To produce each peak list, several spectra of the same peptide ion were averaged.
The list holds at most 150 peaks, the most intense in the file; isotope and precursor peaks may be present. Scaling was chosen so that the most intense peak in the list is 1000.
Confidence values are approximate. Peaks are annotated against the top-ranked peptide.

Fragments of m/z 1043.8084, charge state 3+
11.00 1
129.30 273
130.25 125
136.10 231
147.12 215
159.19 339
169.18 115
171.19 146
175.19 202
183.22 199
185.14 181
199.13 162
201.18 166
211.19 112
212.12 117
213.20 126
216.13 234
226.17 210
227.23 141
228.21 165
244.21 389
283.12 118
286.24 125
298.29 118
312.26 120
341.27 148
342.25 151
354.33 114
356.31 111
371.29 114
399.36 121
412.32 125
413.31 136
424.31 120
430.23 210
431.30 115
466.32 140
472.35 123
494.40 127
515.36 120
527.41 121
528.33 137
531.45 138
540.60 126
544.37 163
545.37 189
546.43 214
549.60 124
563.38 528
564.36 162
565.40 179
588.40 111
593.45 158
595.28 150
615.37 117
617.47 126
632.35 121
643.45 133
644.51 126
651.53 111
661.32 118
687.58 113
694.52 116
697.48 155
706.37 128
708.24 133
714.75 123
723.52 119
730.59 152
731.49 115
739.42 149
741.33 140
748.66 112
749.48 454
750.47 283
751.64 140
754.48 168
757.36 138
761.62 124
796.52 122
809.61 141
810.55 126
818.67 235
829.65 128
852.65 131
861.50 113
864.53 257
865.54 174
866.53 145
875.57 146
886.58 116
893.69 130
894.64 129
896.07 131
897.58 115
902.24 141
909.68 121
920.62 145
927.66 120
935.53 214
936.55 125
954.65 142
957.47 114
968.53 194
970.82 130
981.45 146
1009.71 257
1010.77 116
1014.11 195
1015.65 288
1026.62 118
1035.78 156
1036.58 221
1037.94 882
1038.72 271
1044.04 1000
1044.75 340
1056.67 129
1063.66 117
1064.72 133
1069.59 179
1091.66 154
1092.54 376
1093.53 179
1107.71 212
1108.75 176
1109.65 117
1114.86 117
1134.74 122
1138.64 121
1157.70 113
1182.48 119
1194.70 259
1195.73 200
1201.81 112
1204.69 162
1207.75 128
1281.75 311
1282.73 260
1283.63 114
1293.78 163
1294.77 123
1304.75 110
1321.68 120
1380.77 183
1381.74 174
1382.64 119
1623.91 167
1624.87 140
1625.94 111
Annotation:
129.30,y1-H2O
159.19,imm W
228.21,b2-NH3
413.31,b3-H2O
466.32,y4
528.33,b4-H2O
545.37,y5-H2O
563.38,y5
564.36,y5 isotope
615.37,a5
749.48,y6
750.47,y6 isotope
864.53,y7
865.54,y7 isotope
875.57,b17++
935.53,y8
936.55,y8 isotope
1036.58,y9
1037.94,prec-H2O+++
1107.71,y10
1108.75,y10 isotope
1114.86,y22++
1138.64,b10
1194.70,y11
1195.73,y11 isotope
1281.75,y12
1282.73,y12 isotope
1380.77,y13
1381.74,y13 isotope
First choice: N(deam)EWDPSGDHVGVDLGGIVSSATADWPTSMK
Assignment confidence: 99%
Molecular formula: C135H201N35O49S | Calculated mass: 3128.4033 Da | Residues whose order the peaks leave open: N1-D8, H9-V10, G11-I17, T27-K30

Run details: Species: Zea mays. Note that fragmentation was by HCD. Fragment m/z values are accurate only to about 0.5.